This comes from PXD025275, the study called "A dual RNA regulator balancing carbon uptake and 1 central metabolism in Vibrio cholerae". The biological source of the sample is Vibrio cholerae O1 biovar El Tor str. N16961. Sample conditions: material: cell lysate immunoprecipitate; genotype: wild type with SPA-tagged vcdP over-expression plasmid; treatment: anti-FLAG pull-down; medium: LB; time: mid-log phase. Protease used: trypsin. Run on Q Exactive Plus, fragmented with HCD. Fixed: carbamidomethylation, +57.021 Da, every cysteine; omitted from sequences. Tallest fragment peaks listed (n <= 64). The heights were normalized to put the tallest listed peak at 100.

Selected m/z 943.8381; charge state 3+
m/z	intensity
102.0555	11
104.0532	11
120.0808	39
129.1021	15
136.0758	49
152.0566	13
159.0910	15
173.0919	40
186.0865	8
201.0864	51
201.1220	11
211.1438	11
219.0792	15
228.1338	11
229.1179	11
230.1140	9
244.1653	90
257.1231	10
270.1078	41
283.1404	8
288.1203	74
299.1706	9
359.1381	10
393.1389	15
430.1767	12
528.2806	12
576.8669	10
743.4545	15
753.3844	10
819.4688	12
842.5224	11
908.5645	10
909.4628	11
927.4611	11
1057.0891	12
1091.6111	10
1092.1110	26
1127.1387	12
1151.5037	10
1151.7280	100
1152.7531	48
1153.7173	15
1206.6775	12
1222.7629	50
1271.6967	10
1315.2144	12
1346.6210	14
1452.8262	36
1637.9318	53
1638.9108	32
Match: AESMSAAANIFVGQTEAPLVVRPFVPK
Reliability: probable
PTMs: none
Calculated monoisotopic mass: 2828.4895 Da
Bonds covered: 10 of 26
From protein: Nucleoside permease (VC_2352, Q9KPL5)
Taxon: Vibrio cholerae
Order not shown by the fragments: A1-E2, M4-A6, A8-V12, G13-E16, P18-V20, R22-V25, P26-K27
Marked peaks:
| m/z | ion |
|---|---|
| 102.0555 | Imm-E |
| 104.0532 | Imm-M |
| 120.0808 | Imm-F |
| 129.1021 | y1-H2O |
| 173.0919 | a2 |
| 186.0865 | internal-AN |
| 201.0864 | b2 |
| 211.1438 | internal-PL |
| 219.0792 | internal-SM |
| 228.1338 | internal-NI |
| 230.1140 | internal-QT |
| 244.1653 | y2 |
| 257.1231 | internal-AAN |
| 270.1078 | b3-H2O |
| 288.1203 | b3 |
| 299.1706 | internal-ANI |
| 743.4545 | y6 |
| 819.4688 | y15^2 |
| 842.5224 | y7 |
| 1091.6111 | y20^2 |
| 1092.1110 | y20^2 13C |
| 1127.1387 | y21^2 |
| 1151.7280 | y10 |
| 1222.7629 | y11 |
| 1271.6967 | y24^2 |
| 1315.2144 | y25^2 |
| 1637.9318 | y15 |